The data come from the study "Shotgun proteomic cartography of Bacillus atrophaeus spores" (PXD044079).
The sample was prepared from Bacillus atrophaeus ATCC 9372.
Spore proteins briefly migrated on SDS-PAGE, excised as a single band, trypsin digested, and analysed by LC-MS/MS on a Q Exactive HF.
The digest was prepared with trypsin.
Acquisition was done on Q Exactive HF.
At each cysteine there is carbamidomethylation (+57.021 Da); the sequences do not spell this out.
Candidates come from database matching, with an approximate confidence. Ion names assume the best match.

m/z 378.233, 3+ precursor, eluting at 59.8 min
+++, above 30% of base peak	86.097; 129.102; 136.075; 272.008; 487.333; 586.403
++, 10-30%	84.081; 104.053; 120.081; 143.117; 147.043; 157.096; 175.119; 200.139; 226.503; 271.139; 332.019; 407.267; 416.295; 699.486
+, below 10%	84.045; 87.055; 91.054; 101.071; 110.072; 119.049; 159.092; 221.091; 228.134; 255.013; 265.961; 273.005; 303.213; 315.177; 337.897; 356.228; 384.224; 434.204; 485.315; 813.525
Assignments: 175.119 [y1+] | 303.213 [y2+] | 416.295 [y3+] | 487.333 [y4+] | 586.403 [y5+] | 699.486 [y6+] | 813.525 [y7+] | 407.267 [y7++] | 485.315 [y9++] | 221.091 [b2+] | 434.204 [b4+] | 200.139 [y3-NH3++] | 129.102 [int(GV-CO)] | 157.096 [int(GV)] | 228.134 [int(NI)] | 271.139 [int(GVN)] | 384.224 [int(GVNI)] | 84.081 [immonium K-NH3] | 86.097 [immonium L/I] | 87.055 [immonium N] | 136.075 [immonium Y]
Putative peptide: YGVNIVAIKR [99%]
PTMs: none
Calculated mass: 1131.6764 Da
Matched intensity: 70%
Bond coverage: 9 of 9
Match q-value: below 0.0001
From protein: Potassium uptake protein (BATR1942_05020, A0ABM5LVR9)
Location: 172-181
Residues the ladder does not order: none